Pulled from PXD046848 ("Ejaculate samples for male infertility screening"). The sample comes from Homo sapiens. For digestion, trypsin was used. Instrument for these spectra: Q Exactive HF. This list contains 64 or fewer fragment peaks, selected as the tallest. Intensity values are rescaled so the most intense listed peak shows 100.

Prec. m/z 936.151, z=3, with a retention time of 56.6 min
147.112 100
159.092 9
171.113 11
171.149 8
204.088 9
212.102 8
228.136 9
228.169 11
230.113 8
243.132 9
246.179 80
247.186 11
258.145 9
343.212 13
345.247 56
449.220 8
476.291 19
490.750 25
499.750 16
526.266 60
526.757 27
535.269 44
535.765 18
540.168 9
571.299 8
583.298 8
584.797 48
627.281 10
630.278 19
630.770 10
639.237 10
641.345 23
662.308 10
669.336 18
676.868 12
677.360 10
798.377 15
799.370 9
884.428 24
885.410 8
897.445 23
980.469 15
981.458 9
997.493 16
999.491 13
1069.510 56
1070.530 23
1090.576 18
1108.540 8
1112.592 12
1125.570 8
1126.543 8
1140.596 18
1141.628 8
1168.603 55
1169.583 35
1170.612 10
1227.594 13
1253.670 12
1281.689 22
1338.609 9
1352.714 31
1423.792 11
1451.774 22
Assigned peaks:
y1: 147.11
y2: 246.18
y3: 345.25
y4: 476.29
y5: 627.28
y7: 884.43
y8: 997.49
y9: 1126.54
y10: 1227.59
b3: 343.21
b6: 669.34
b7: 798.38
b8: 897.45
b8^2: 449.22
b9^2: 499.75
b10: 1069.51
b10^2: 535.27
b11: 1168.60
b11^2: 584.80
b12: 1281.69
b12^2: 641.35
b13: 1352.71
b13^2: 676.87
b14: 1451.77
b20^2: 1090.58
y2-H2O: 228.17
y9-H2O: 1108.54
y11-NH3: 1338.61
b9-H2O: 980.47
b9-NH3: 981.46
b9-H2O^2: 490.75
b10-H2O^2: 526.27
b10-NH3^2: 526.76
a11: 1140.60
a14: 1423.79
int AV: 171.11
int PN: 212.10
int VQ: 228.14
int QT: 230.11
int EL: 243.13
int KE: 258.15
Best match: SVRPNDEVTAVLAVQTELKEC[+47.9847]MVVK, 0.90
Modifications: trioxidation on C21
Formula: C118H204N32O42S2
Theoretical neutral mass: 2805.4252 Da
Backbone bonds with an ion: 19 of 24
Precursor neutral mass: 2805.431 Da
Residues the ladder does not order: S1-R3, P4-D6, K19-E20